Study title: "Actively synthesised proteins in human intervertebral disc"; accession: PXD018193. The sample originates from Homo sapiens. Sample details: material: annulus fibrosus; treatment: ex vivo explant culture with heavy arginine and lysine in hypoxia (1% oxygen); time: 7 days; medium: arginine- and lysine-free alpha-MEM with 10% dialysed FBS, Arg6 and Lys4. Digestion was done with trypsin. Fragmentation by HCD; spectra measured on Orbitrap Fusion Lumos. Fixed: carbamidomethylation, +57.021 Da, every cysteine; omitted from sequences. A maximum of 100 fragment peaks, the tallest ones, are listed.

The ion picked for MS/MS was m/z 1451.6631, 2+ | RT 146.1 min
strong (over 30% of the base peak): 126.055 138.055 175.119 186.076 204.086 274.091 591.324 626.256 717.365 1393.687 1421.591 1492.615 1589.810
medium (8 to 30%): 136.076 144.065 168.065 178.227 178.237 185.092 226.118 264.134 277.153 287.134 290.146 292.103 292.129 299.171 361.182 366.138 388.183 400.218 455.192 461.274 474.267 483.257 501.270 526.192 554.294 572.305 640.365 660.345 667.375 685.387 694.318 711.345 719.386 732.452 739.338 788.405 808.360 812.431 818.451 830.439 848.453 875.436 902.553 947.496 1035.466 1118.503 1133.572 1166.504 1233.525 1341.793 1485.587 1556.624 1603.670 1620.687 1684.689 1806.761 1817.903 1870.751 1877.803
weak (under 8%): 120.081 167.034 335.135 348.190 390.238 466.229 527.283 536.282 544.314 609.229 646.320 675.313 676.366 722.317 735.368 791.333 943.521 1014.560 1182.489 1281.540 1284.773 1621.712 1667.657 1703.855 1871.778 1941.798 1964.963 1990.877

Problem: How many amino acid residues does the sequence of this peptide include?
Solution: 26 residues long.

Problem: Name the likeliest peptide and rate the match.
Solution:
* LATTGQLYLAWQAGM[Oxidation]DMCSAGWLADR (98%)

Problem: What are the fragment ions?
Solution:
- imm. Y, 136.076
- y1+, 175.119
- TGQ internal, 287.134
- y2+, 290.146
- GQL internal, 299.171
- YLA internal, 348.190
- y3+, 361.182
- TTGQ internal, 388.183
- LYL internal, 390.238
- TGQL internal, 400.218
- LYLA internal, 461.274
- y4+, 474.267
- b6-H2O+, 554.294
- b6+, 572.305
- y5+, 660.345
- b7-H2O+, 667.375
- b7+, 685.387
- y6+, 717.365
- y7+, 788.405
- b8-H2O+, 830.439
- b8+, 848.453
- y8+, 875.436
- b9-H2O+, 943.521
- b10-H2O+, 1014.560
- y9+, 1035.466
- y10+, 1166.504
- y11+, 1281.540
- y13-CH4SO+, 1421.591
- y13+, 1485.587
- y14+, 1556.624
- y15-CH4SO+, 1620.687
- y15-NH3+, 1667.657
- y15+, 1684.689
- y16-CH4SO+, 1806.761
- y16+, 1870.751
- y17-CH4SO+, 1877.803
- y17+, 1941.798
- y18-CH4SO+, 1990.877

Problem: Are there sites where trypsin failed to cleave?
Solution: No.

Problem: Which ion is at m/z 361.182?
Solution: The ion at m/z 361.182 is y3+, corresponding to the last 3 residues (ADR), charge 1+.